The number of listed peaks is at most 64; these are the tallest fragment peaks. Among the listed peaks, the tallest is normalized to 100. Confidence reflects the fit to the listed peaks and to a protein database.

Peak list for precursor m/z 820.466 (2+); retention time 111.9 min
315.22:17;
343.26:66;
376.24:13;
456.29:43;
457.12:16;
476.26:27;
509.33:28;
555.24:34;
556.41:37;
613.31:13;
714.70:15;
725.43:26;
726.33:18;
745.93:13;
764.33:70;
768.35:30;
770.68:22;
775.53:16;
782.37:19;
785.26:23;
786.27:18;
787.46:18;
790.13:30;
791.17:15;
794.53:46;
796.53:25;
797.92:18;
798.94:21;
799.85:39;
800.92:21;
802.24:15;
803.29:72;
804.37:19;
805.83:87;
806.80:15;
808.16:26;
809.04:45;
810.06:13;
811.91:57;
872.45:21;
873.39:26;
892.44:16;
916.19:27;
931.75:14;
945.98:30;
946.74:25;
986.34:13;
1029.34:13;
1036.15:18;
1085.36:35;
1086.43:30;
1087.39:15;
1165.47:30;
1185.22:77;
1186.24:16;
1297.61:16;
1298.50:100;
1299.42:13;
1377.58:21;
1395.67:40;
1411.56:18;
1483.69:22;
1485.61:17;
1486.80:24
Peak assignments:
ion	m/z
a1	315.22
b1	343.26
b2	456.29
b2 13C	457.12
y4	476.26
b3	555.24
b5	725.43
y6	768.35
precursor-H2O++	811.91
b6	872.45
y9	1085.36
y9 13C	1086.43
y11	1297.61
Candidate: (+229.16)-IIVGLFYETEAR
How sure: confident
Elemental formula: C74[13C]4H123N16[15N]O21 | Theoretical neutral mass: 1638.9184 Da | Matched intensity: 23% | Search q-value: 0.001 | Organism: Mus musculus

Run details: The material is from Mus musculus. The study asks how loss of sacsin, the protein mutated in the inherited cerebellar ataxia ARSACS, causes cellular deficits. Sacsin knockout and wild type human SH-SY5Y cells and mouse primary cortical neurons were profiled by proteome, phosphoproteome, kinome and surfaceome analyses. The single run here is a TMT-multiplexed primary neuron proteome search result that combines both genotypes. Digestion was done with trypsin. The fragmentation method was CID. Fragments were measured at unit resolution, so match them within 0.5 m/z.